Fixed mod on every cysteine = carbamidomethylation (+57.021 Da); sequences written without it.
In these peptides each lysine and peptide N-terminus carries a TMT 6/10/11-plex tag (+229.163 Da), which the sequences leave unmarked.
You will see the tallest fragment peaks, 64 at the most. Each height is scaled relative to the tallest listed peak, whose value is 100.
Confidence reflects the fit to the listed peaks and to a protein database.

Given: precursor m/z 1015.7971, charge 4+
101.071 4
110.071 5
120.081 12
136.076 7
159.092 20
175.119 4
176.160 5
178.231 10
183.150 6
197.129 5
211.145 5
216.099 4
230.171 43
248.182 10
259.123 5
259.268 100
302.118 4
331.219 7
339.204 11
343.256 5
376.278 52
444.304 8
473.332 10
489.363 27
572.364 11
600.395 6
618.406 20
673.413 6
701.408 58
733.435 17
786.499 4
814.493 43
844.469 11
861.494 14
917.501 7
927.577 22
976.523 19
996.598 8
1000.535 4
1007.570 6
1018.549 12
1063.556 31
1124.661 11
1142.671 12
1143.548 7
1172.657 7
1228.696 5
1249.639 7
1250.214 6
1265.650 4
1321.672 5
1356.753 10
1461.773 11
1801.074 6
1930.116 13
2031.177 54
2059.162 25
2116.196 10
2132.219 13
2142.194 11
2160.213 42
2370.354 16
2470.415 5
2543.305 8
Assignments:
376.278: y1
489.363: y2
618.406: y3
733.435: y4
861.494: y5
976.523: y6
1063.556: y7
1249.639: y8
331.219: b1
444.304: b2
572.364: b3
701.408: b4
814.493: b5
927.577: b6
1142.671: b8
1801.074: b12
1930.116: b13
2059.162: b14
2160.213: b15
2370.354: b17
600.395: y3-H2O
844.469: y5-NH3
996.598: b7-H2O
1124.661: b8-H2O
2142.194: b15-H2O
673.413: a4
786.499: a5
2031.177: a14
2132.219: a15
183.150: int. PL-CO
211.145: int. PL
216.099: int. SQ
339.204: int. PLQ
917.501: int. PGFKEE
101.071: imm(Q)
120.081: imm(F)
159.092: imm(W)
230.171: whole tag
First choice: TIQEILSQPGFKEETPLQLEAWSDQDELK
Probability: 0.99
Modified residues: only the fixed ones
Theoretical neutral mass: 4059.1661 Da
Precursor mass error: -1.7 ppm
Share of listed intensity explained: 72%
Bond coverage: 20 of 28
Stretches of unproven order: S7-Q8, P9-K12, P16-L17, Q18-A21

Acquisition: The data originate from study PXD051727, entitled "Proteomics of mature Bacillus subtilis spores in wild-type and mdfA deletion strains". Sample origin: Bacillus subtilis PY79. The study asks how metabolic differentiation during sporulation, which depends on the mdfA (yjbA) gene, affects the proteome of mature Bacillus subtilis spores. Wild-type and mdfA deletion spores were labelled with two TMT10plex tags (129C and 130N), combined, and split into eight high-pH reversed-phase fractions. The sample: strain: PY79; material: mature spores; extract: high pH reversed-phase peptide fraction; fraction: 4. Protease for the digest: trypsin. Recorded on Orbitrap Fusion.